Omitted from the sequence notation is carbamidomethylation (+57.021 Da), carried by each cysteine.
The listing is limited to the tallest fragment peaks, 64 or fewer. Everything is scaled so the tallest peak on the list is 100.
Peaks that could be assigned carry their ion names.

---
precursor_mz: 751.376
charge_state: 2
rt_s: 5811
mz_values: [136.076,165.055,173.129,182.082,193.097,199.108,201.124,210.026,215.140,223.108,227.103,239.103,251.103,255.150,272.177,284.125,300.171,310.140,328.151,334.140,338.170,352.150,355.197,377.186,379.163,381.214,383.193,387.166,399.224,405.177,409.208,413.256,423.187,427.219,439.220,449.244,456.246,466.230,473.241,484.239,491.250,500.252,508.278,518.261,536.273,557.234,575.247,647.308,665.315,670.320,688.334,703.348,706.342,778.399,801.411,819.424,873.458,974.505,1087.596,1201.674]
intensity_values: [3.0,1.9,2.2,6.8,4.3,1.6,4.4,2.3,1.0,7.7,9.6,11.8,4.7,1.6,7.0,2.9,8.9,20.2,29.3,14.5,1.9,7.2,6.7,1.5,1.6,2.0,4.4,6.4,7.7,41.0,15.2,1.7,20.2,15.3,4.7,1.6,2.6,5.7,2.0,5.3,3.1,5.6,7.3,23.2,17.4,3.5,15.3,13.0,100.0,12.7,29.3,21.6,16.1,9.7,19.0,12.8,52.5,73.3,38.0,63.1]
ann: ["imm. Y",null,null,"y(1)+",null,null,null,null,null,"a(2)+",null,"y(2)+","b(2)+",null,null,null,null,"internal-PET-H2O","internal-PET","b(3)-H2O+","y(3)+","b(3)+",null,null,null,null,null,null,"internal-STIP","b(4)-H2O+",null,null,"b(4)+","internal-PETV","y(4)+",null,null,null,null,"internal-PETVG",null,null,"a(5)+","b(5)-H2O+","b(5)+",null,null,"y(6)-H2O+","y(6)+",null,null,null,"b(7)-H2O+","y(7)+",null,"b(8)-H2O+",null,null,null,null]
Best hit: SYTAISTIPETVGY
Confidence in the match: very high, 99%
Also possible: -
Modified residues: none
Calculated monoisotopic mass: 1500.7348 Da
Intensity explained: 48%
Bonds covered: 10 of 13
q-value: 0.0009
Species: Homo sapiens
Termini: one end was not made by the enzyme

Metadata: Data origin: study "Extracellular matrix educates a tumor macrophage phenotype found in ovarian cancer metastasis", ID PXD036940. The sample was sourced from Homo sapiens. Sample conditions: clinical group: ovarian cancer metastasis; extract: ECM enrichment, urea solubilization, trypsin digest. Cleavage enzyme: trypsin. The spectra were recorded on Q Exactive.